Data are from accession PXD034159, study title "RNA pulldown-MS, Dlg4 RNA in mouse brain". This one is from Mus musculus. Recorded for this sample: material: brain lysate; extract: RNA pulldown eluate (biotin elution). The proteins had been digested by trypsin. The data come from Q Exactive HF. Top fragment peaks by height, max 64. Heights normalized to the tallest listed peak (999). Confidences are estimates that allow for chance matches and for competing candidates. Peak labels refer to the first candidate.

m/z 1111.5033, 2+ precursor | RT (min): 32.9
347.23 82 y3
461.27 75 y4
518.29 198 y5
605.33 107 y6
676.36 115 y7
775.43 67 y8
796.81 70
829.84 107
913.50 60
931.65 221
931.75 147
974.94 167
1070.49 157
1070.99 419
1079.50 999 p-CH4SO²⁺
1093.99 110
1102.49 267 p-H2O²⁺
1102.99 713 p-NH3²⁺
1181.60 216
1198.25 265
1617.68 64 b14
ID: QAQQDRDEM(+15.99)AEEVASGNLSK (0.90)
Molecular formula: C87H144N28O38S | Error: +0.2 ppm | Bonds covered: 6 of 19 | Measured neutral mass: 2220.992 Da | Residues the ladder does not order: Q1-E12, L18-K20